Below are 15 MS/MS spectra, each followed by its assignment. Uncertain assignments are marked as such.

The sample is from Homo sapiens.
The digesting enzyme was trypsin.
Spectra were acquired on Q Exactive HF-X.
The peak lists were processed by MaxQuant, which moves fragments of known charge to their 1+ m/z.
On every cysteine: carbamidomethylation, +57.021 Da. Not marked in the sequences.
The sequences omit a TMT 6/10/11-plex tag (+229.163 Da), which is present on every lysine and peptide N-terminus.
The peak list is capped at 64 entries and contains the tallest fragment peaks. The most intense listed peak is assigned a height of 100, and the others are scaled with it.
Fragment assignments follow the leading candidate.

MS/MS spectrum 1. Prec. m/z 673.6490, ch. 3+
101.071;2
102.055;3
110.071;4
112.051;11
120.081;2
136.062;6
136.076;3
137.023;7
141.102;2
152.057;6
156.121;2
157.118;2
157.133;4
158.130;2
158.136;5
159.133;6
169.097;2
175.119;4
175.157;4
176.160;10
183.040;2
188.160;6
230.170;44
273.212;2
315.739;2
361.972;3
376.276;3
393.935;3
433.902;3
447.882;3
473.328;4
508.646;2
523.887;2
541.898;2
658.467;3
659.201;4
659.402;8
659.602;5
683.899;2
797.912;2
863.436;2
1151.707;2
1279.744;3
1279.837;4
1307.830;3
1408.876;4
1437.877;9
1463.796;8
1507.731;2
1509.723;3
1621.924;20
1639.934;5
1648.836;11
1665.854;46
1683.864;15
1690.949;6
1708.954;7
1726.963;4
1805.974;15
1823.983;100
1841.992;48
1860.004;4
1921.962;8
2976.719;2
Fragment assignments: 102.055 immonium E; 136.076 immonium Y; 230.170 intact tag; 273.212 a1; 658.467 b2; 1279.837 a5; 1307.830 b5
Best candidate: AKYKEES(ph)DS(ph)D
Confidence: 55%
Measured neutral mass: 2017.925 Da

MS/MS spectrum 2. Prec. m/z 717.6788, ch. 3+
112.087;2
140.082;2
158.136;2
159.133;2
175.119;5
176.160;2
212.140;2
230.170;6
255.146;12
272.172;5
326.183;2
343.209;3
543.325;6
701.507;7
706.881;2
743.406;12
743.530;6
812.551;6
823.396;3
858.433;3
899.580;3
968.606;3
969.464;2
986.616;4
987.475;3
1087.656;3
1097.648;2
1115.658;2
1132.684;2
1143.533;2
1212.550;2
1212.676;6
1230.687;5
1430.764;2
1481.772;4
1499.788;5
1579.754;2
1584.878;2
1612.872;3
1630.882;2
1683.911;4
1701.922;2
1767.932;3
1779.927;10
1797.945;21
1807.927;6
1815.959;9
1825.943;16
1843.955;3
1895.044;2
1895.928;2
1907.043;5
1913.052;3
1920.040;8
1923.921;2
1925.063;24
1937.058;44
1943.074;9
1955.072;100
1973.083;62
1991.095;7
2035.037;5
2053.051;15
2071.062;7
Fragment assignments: 112.087 immonium R-NH3; 175.119 y1; 230.170 intact tag; 255.146 y2-NH3; 272.172 y2; 326.183 y3-NH3; 343.209 y3; 543.325 y5; 743.406 y7; 743.530 b2; 812.551 b3-H3PO4; 858.433 y8; 899.580 b4-H3PO4; 969.464 y9-H2O; 987.475 y9; 1143.533 y11-H3PO4
Best candidate: KRS(ph)SS(ph)EDAESLAPR
Confidence: 80%
Measured neutral mass: 2150.015 Da

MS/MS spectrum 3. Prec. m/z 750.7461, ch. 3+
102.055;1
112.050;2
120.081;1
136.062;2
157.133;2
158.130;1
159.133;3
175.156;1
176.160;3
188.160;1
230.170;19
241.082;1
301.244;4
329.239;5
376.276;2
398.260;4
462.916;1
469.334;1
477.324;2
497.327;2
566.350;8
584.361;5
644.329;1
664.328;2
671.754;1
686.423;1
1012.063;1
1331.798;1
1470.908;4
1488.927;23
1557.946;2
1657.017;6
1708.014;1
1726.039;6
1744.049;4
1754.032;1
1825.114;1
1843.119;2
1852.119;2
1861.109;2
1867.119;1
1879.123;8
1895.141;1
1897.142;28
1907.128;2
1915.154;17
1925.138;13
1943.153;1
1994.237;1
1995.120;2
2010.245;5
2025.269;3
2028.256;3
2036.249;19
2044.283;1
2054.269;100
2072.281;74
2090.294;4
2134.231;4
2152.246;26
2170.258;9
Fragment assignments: 230.170 intact tag; 301.244 a1; 329.239 b1; 376.276 y1; 398.260 b2-H3PO4; 477.324 y2; 497.327 b3-H3PO4; 584.361 b4-H3PO4; 664.328 b4-H2O; 1470.908 y10-H3PO4; 1557.946 y11-H3PO4; 1657.017 y12-H3PO4
Best candidate: VS(ph)VSPGRTS(ph)GKVTK
Confidence: 35%
Also possible: VS(ph)VS(ph)PGRTSGKVTK (confidence 30%); VS(ph)VSPGRT(ph)SGKVTK (confidence 25%)
Same sequence; the site is what is uncertain.
Protein's organism: Homo sapiens; Measured neutral mass: 2249.216 Da

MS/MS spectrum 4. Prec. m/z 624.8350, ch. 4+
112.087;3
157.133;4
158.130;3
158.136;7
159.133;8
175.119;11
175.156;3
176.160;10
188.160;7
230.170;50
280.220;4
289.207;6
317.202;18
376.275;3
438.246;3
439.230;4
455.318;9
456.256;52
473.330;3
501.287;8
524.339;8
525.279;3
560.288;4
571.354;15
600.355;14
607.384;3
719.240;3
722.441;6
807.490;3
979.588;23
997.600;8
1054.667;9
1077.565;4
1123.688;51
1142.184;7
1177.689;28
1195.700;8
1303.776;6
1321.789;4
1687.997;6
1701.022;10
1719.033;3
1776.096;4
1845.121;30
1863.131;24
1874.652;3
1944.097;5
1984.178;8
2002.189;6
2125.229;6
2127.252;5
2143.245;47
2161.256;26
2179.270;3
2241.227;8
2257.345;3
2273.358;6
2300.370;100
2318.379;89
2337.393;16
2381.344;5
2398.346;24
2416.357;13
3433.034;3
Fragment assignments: 112.087 immonium R-NH3; 175.119 y1; 230.170 intact tag; 289.207 a1; 317.202 b1; 438.246 y4-H2O; 439.230 y4-NH3; 456.256 y4; 501.287 b3; 525.279 y5-H3PO4; 600.355 b4; 979.588 y7-H3PO4; 1054.667 b6; 1077.565 y7; 1123.688 b7-H3PO4; 1177.689 y9-H3PO4; 1321.789 b9-H3PO4; 1776.096 b11-H3PO4
Best candidate: SPSVPKS(ph)PTPKS(ph)PPSR
Confidence: 85%
Also possible: SPSVPKSPT(ph)PKS(ph)PPSR (confidence 10%)
Same sequence; the site is what is uncertain.
Bond coverage: 7 of 15; Protein's organism: Homo sapiens; Measured neutral mass: 2495.311 Da

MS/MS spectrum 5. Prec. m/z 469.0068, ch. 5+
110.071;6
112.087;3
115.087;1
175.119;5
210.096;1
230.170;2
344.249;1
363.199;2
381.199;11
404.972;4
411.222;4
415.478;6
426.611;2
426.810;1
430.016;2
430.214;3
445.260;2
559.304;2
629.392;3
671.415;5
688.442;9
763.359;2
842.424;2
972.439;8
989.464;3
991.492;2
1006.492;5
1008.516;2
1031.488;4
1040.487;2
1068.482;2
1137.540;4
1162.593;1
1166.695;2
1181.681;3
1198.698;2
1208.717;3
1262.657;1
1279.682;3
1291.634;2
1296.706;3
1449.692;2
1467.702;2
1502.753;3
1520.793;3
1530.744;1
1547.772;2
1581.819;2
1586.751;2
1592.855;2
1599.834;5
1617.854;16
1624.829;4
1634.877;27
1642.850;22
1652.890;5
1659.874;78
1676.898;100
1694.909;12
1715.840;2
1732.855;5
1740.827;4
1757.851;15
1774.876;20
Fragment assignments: 110.071 immonium H; 112.087 immonium R-NH3; 175.119 y1; 230.170 intact tag; 363.199 y3; 445.260 b2; 559.304 b3; 842.424 y7; 1008.516 b7-H3PO4; 1040.487 y9-H3PO4; 1137.540 y10-H3PO4
Best candidate: SQNHSRS(ph)PS(ph)EERGHSTR
Confidence: 65%
Also possible: SQNHS(ph)RSPS(ph)EERGHSTR (confidence 20%)
Same sequence; the site is what is uncertain.
Protein's organism: Homo sapiens; Measured neutral mass: 2339.998 Da

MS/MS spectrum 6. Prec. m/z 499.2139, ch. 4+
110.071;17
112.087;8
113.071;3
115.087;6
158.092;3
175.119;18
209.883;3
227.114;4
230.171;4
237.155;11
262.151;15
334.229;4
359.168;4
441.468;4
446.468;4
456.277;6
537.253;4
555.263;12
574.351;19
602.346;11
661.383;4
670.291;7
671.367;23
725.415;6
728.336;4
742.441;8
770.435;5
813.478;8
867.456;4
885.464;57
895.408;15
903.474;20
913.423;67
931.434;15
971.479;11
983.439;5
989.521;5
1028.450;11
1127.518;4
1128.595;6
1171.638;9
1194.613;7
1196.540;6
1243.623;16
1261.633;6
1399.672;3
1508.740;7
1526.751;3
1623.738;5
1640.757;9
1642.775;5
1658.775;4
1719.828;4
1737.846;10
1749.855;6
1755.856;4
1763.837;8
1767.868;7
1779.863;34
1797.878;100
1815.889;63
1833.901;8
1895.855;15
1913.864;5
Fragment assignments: 110.071 immonium H; 112.087 immonium R-NH3; 158.092 y1-NH3; 175.119 y1; 230.171 intact tag; 237.155 b2(2+); 262.151 y2; 359.168 internal-DSR; 456.277 b2-NH3; 555.263 y5-H3PO4; 574.351 a3; 602.346 b3; 670.291 y6-H3PO4; 671.367 b4-H3PO4; 770.435 b5-H3PO4; 885.464 b6-H3PO4; 913.423 y8-H3PO4; 983.439 b6; 1028.450 y9-H3PO4; 1127.518 y10-H3PO4; 1128.595 b8-H3PO4; 1243.623 b9-H3PO4
Best candidate: SRES(ph)VDSRDS(ph)SHSR
Confidence: 50%
Also possible: SRES(ph)VDSRDSS(ph)HSR (confidence 45%)
Same sequence; the site is what is uncertain.
Protein's organism: Homo sapiens; Measured neutral mass: 1992.826 Da

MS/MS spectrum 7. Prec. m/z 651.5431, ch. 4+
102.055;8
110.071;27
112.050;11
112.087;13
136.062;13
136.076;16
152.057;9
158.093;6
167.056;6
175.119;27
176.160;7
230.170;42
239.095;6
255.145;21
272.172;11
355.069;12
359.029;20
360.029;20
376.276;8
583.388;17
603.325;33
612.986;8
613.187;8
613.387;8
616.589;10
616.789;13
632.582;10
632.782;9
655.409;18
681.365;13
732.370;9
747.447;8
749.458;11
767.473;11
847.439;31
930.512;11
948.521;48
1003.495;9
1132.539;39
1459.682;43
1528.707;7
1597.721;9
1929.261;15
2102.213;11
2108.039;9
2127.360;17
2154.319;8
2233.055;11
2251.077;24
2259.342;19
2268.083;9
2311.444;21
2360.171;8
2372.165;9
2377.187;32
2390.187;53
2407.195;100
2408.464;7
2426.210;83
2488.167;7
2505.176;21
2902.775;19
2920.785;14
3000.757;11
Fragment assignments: 102.055 immonium E; 110.071 immonium H; 112.087 immonium R-NH3; 136.076 immonium Y; 158.093 y1-NH3; 175.119 y1; 230.170 intact tag; 255.145 y2-NH3; 272.172 y2; 603.325 y5; 655.409 b4-H3PO4; 732.370 y6; 1003.495 y8; 1132.539 y9; 1459.682 y12; 1528.707 y13-H3PO4
Best candidate: S(ph)LSRHSS(ph)PTEERDEPAYPR
Confidence: 65%
Also possible: SLS(ph)RHSS(ph)PTEERDEPAYPR (confidence 15%); SLSRHS(ph)S(ph)PTEERDEPAYPR (confidence 10%)
Same sequence; the site is what is uncertain.
Protein's organism: Homo sapiens; Measured neutral mass: 2602.143 Da

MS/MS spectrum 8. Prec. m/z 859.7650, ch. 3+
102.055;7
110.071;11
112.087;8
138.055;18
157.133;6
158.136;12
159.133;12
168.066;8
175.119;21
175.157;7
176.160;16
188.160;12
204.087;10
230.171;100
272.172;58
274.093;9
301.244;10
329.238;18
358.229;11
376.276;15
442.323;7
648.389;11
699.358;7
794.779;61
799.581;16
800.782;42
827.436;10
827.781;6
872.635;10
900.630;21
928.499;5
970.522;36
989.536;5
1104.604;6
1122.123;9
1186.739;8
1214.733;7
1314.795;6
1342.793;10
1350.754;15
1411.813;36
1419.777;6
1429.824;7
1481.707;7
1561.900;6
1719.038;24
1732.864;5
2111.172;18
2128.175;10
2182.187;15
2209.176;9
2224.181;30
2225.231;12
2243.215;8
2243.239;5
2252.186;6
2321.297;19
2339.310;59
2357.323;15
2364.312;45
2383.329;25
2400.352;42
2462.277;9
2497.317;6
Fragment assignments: 112.087 immonium R-NH3; 175.119 y1; 230.171 intact tag; 272.172 y2; 301.244 a1; 329.238 b1; 442.323 b2; 799.581 b3; 872.635 a4; 900.630 b4; 970.522 y9-H3PO4; 1186.739 a7; 1214.733 b7; 1314.795 a8; 1342.793 b8; 1411.813 b9-H3PO4
Best candidate: VLKTPGCQS(ph)PGVGRYS(ph)PR
Confidence: 95%
Bond coverage: 8 of 17; Protein's organism: Homo sapiens; Measured neutral mass: 2576.273 Da

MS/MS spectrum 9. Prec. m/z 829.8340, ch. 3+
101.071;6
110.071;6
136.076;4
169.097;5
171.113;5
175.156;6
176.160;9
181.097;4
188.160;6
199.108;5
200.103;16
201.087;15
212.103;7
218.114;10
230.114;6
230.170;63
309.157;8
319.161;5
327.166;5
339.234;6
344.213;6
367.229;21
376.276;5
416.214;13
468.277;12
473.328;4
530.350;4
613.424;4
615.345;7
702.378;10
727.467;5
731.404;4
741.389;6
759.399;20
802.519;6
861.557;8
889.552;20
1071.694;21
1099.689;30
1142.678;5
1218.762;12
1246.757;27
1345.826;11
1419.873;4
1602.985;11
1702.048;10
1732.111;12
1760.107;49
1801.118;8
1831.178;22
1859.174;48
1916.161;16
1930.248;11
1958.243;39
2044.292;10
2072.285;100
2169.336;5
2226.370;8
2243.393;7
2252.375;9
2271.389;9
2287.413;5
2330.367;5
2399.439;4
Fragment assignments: 101.071 immonium Q; 171.113 internal-PT-CO; 181.097 internal-PT-H2O; 199.108 internal-PT; 200.103 y2-H2O; 201.087 y2-NH3; 212.103 internal-NP; 218.114 y2; 230.114 internal-TQ; 230.170 intact tag; 309.157 internal-PTQ-H2O; 319.161 y3; 327.166 internal-PTQ; 344.213 b1; 416.214 y4; 613.424 internal-VGKV; 802.519 b3; 861.557 a4; 889.552 b4; 1071.694 a6; 1099.689 b6; 1142.678 y9; 1218.762 a7; 1246.757 b7; 1345.826 b8; 1732.111 a10; 1760.107 b10; 1831.178 a11; 1859.174 b11; 1930.248 a12; 1958.243 b12; 2044.292 a13; 2072.285 b13; 2169.336 b14; 2252.375 b15-H2O
Best candidate: NTKSPLFVGKVVNPTQA
Confidence: 99%
Bond coverage: 12 of 16; Protein's organism: Bos taurus; Measured neutral mass: 2486.480 Da

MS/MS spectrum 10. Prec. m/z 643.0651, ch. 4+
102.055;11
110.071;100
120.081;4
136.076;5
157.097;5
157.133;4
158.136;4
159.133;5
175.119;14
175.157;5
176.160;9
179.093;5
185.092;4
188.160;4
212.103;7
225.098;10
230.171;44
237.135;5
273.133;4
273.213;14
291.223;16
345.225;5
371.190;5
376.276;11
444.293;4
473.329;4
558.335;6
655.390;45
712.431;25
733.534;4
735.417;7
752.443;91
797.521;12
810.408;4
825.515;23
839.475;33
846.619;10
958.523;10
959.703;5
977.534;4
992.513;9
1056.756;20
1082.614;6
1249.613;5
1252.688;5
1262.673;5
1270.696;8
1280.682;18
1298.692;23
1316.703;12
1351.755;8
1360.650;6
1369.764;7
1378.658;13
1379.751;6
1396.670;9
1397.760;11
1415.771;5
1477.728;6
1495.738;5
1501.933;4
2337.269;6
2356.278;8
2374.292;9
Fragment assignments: 102.055 immonium E; 110.071 immonium H; 157.097 internal-VG; 175.119 y1; 185.092 internal-SP; 212.103 internal-PN; 225.098 internal-HS; 230.171 intact tag; 237.135 internal-VH; 345.225 y3; 444.293 y4; 558.335 y5; 655.390 y6; 712.431 b5-H3PO4; 735.417 y7-NH3; 752.443 y7; 810.408 b5; 825.515 b6-H3PO4; 839.475 y8; 958.523 y9-H2O; 992.513 b7-H3PO4; 1396.670 b11-H3PO4; 1495.738 b12-H3PO4
Best candidate: LS(ph)RGSIS(ph)STSEVHSPPNVGLR
Confidence: 25%
Also possible: LSRGS(ph)IS(ph)STSEVHSPPNVGLR (confidence 20%); LS(ph)RGSISS(ph)TSEVHSPPNVGLR (confidence 10%); LS(ph)RGSISSTS(ph)EVHSPPNVGLR (confidence 10%)
Same sequence; the site is what is uncertain.
Measured neutral mass: 2568.231 Da

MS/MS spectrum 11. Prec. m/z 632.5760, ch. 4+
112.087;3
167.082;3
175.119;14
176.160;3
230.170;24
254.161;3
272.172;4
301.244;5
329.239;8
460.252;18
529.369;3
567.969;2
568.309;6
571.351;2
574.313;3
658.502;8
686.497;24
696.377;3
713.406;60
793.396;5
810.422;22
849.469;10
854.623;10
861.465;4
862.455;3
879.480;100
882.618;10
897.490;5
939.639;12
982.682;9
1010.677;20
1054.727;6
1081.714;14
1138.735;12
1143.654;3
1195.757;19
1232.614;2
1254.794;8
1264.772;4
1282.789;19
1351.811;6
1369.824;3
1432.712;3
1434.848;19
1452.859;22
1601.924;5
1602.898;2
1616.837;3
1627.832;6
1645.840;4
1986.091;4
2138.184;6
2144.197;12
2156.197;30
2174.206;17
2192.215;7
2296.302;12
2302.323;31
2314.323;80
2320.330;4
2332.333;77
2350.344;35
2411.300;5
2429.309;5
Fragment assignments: 112.087 immonium R-NH3; 175.119 y1; 230.170 intact tag; 254.161 internal-PR; 301.244 a1; 329.239 b1; 460.252 y4; 658.502 a2; 686.497 b2; 696.377 y6-NH3; 713.406 y6; 854.623 a4; 879.480 y8-H3PO4; 882.618 b4; 939.639 b5; 982.682 a6; 1010.677 b6; 1081.714 b7; 1138.735 b8; 1195.757 b9; 1254.794 a10; 1264.772 b10-H2O; 1282.789 b10; 1351.811 b11-H2O; 1369.824 b11; 1452.859 b12-H3PO4
Best candidate: VKPVGAAGGSST(ph)PS(ph)PRPSTR
Confidence: 90%
Also possible: VKPVGAAGGSS(ph)TPS(ph)PRPSTR (confidence 5%)
Same sequence; the site is what is uncertain.
Bond coverage: 13 of 19; Protein's organism: Homo sapiens; Measured neutral mass: 2526.275 Da

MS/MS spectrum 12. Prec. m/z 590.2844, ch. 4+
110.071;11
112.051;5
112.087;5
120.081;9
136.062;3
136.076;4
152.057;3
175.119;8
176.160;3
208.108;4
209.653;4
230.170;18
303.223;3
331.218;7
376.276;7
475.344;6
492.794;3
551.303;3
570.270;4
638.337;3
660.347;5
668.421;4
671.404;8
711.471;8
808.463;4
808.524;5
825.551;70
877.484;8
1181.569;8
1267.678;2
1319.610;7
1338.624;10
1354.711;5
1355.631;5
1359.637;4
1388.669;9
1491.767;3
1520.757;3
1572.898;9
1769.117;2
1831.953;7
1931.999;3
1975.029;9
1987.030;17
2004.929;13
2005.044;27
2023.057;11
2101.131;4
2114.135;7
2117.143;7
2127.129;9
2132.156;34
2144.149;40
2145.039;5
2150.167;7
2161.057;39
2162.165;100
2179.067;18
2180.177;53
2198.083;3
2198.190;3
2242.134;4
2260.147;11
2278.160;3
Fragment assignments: 110.071 immonium H; 112.087 immonium R-NH3; 230.170 intact tag; 303.223 a1; 331.218 b1; 376.276 y1; 475.344 y2; 671.404 b4; 711.471 y4-NH3; 808.463 b5; 808.524 y5-NH3; 825.551 y5; 877.484 b6-H3PO4; 1181.569 b9-H3PO4
Best candidate: TPSRHS(ph)CSGSS(ph)PPRVK
Confidence: 45%
Also possible: TPSRHSCS(ph)GSS(ph)PPRVK (confidence 20%); TPSRHSCSGS(ph)S(ph)PPRVK (confidence 15%); TPSRHS(ph)CSGS(ph)SPPRVK (confidence 5%)
Same sequence; the site is what is uncertain.
Protein's organism: Homo sapiens; Measured neutral mass: 2357.108 Da

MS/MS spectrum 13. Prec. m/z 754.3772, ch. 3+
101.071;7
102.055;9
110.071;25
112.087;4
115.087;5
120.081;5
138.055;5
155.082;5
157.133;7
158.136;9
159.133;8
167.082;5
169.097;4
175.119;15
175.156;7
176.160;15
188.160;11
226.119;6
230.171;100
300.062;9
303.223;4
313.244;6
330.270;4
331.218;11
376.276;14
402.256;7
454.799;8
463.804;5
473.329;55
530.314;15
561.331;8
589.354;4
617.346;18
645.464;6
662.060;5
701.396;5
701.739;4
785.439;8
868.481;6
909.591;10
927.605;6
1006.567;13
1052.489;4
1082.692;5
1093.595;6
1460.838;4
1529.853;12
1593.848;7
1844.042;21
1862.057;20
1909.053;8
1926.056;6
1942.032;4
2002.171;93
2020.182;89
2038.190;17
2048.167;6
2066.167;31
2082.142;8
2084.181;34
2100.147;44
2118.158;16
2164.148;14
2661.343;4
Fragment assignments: 101.071 immonium Q; 112.087 immonium R-NH3; 230.171 intact tag; 303.223 a1; 331.218 b1; 376.276 y1; 402.256 b2; 454.799 y6-H3PO4(2+); 473.329 y2; 530.314 b3; 589.354 a4; 617.346 b4; 785.439 b6; 1006.567 y6
Best candidate: TAQSPAM(ox)VGS(ph)PIRS(ph)PK
Confidence: 99%
Bond coverage: 8 of 15; Protein's organism: Homo sapiens; Measured neutral mass: 2260.110 Da

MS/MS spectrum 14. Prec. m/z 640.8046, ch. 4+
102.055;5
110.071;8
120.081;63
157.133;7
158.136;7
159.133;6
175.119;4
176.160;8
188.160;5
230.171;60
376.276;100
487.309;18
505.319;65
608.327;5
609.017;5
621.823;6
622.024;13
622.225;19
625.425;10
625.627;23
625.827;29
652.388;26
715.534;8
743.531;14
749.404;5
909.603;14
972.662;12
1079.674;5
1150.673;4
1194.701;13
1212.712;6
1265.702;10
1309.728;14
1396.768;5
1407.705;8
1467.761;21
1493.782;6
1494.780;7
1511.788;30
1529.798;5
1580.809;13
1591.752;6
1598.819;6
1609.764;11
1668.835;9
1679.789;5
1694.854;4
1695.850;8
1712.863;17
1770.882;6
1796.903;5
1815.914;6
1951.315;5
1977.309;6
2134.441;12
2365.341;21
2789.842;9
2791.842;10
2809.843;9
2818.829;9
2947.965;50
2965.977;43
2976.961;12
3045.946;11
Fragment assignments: 102.055 immonium E; 120.081 immonium F; 230.171 intact tag; 376.276 y1; 487.309 y2-H2O; 505.319 y2; 652.388 y3; 715.534 a2; 743.531 b2; 749.404 y4-NH3; 909.603 b4-H2O; 1212.712 b7-H3PO4; 1407.705 b8-H2O; 1609.764 b10-H3PO4
Best candidate: RKPSTS(ph)DDS(ph)DSNFEK
Confidence: 15%
Also possible: RKPS(ph)TS(ph)DDSDSNFEK (confidence 10%); RKPSTS(ph)DDSDS(ph)NFEK (confidence 10%); RKPS(ph)TSDDSDS(ph)NFEK (confidence 10%)
Same sequence; the site is what is uncertain.
Measured neutral mass: 2559.189 Da

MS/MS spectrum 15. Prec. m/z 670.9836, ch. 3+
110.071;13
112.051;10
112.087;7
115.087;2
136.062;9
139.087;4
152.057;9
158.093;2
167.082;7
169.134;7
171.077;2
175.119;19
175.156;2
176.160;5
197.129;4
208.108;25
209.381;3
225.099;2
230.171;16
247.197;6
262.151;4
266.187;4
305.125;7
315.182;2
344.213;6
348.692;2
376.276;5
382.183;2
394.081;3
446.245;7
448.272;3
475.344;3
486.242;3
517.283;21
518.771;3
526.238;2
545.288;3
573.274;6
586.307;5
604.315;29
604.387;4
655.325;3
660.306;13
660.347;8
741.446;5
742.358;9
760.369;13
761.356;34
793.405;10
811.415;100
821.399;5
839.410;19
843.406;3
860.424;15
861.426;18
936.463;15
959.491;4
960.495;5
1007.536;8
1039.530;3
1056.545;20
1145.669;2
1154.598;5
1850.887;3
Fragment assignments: 110.071 immonium H; 112.087 immonium R-NH3; 158.093 y1-NH3; 175.119 y1; 230.171 intact tag; 262.151 y2; 382.183 y3-NH3; 446.245 b2; 486.242 y4; 517.283 b3; 573.274 y5; 586.307 b4-H2O; 604.315 b4; 655.325 y13-H3PO4(2+); 660.306 y6; 760.369 b6-H3PO4; 761.356 y7; 860.424 y8; 959.491 y9; 1056.545 y10
Best candidate: SEASSS(ph)PPVVTSSSHSR
Confidence: 85%
Also possible: SEASS(ph)SPPVVTSSSHSR (confidence 15%)
Same sequence; the site is what is uncertain.
Bond coverage: 12 of 16; Protein's organism: Homo sapiens; Measured neutral mass: 2009.929 Da